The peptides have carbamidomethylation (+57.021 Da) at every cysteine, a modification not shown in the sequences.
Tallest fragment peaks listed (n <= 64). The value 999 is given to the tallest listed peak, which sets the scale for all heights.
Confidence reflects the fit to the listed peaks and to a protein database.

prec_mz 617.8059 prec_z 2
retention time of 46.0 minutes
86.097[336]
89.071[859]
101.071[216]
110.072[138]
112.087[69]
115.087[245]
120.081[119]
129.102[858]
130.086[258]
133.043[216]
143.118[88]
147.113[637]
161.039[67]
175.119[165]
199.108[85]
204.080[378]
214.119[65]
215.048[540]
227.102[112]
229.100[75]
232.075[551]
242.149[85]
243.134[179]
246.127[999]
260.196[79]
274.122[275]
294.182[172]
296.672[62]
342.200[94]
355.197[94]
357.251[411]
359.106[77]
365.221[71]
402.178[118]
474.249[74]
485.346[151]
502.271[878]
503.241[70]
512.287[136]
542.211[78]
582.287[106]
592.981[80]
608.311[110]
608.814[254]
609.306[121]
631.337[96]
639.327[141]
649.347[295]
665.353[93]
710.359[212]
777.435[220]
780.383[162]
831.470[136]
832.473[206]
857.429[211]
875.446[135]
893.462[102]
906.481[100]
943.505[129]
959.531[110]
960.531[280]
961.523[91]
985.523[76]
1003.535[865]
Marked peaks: y(1) +K = 147.113, y(2) +F = 294.182, y(3) +A = 365.221, y(4) +F = 512.287, y(5) +H = 649.347, y(6) +K = 777.435, y(7) +E = 906.481, y(8) +P = 1003.535, y(8)^2 = 502.271, y(9)^2 +C = 582.287, b(2) +AC = 232.075, y(1)-18 = 129.102, y(1)-17 = 130.086, y(8)-18 = 985.523, a(2) = 204.080, int(PEK) = 355.197, int(HFAF) = 503.241, int(PEKHF) = 639.327, int(PEKHFA) = 710.359, imm. H = 110.072, imm. F = 120.081, imm. C(cam) = 133.043
Putative peptide: ACPEKHFAFK
Certainty: 99%
Calculated monoisotopic mass: 1233.5965 Da
Error: +0.6 ppm
Share of listed intensity explained: 45%
Bond coverage: 9 of 9
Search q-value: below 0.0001
Precursor neutral mass: 1233.597 Da

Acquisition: The study's record names Homo sapiens and Mus musculus. Proteolytic enzyme: trypsin. Source instrument: Q Exactive.